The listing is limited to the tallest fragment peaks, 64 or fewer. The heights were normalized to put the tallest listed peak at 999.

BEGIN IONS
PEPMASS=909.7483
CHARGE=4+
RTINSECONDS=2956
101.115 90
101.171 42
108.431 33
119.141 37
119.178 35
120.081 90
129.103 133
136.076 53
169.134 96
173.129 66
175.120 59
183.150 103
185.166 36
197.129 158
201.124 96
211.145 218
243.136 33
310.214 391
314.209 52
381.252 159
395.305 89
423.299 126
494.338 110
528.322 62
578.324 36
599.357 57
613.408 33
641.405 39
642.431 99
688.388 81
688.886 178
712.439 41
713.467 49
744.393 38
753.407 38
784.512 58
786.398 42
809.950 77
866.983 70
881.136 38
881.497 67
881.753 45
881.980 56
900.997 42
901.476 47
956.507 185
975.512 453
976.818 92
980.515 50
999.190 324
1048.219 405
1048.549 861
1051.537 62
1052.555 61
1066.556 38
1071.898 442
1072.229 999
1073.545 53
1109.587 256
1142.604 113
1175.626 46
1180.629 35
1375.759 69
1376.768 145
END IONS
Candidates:
1. LPVIAFAGPEQEYFLIDRNFAFSRPDLLIAGR, probability 0.90
Precursor error: +9.4 ppm
Bond coverage: 11 of 31
From protein: Glutamine synthetase, type III (glnN, Q72CM5)
Residues: 215-246
Protein's organism: Nitratidesulfovibrio vulgaris
Observed mass: 3634.964 Da
Peak identities:
  175.120 y1
  642.431 y6
  866.983 y15++
  578.324 y15+++
  881.136 y22+++
  956.507 y24+++
  975.512 y25+++
  999.190 y26+++
  1048.219 y27+++
  1071.898 y28+++
  1109.587 y29+++
  1142.604 y30+++
  211.145 b2
  310.214 b3
  423.299 b4
  494.338 b5
  641.405 b6
  712.439 b7
  183.150 a2
  395.305 a4
  613.408 a6
  169.134 internal PV-CO
  197.129 internal PV
  381.252 internal PVIA
  528.322 internal PVIAF
  599.357 internal PVIAFA
  120.081 F immonium
  136.076 Y immonium
  1048.549 y27+++ 13C
  1072.229 y28+++ 13C

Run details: Species listed for the study: Nitratidesulfovibrio vulgaris str. Hildenborough and Methanococcus maripaludis S2. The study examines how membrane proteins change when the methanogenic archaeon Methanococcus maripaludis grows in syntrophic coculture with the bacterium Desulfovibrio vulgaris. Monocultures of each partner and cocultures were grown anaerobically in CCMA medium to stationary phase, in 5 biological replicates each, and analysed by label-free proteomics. The sample: material: whole cells; medium: CCMA medium, anaerobic, 37 °C; time: stationary phase. The peptides come from proteins digested with trypsin. Mass spectrometer Orbitrap Exploris 480, fragmentation HCD.